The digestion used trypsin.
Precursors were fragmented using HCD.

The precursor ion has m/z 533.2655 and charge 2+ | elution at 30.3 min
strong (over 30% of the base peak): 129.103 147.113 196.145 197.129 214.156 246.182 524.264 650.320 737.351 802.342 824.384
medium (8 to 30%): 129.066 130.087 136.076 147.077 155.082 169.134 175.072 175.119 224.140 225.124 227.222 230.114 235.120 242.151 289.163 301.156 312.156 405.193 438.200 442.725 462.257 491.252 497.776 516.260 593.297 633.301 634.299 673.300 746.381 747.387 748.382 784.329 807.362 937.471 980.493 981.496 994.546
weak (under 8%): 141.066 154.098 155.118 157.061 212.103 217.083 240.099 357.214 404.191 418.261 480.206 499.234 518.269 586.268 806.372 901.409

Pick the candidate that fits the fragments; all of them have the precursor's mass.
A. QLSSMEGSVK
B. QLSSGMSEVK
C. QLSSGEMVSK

QLSSGMSEVK, choice B. Matching the b and y ions to the spectrum gives 7 for A, 9 for B and 7 for C.

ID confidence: 0.99
Explained peaks: 147.113 (y1), 246.182 (y2), 462.257 (y4), 593.297 (y5), 650.320 (y6), 737.351 (y7), 824.384 (y8), 937.471 (y9), 242.151 (b2), 129.103 (y1-H2O), 130.087 (y1-NH3), 357.214 (y3-H2O), 806.372 (y8-H2O), 807.362 (y8-NH3), 224.140 (b2-H2O), 225.124 (b2-NH3), 312.156 (b3-NH3), 586.268 (b6-H2O), 673.300 (b7-H2O), 802.342 (b8-H2O), 901.409 (b9-H2O), 214.156 (a2), 524.264 (prec-H2O^2+), 147.077 (int. SS-CO), 157.061 (int. SS-H2O), 175.072 (int. SS), 217.083 (int. SE)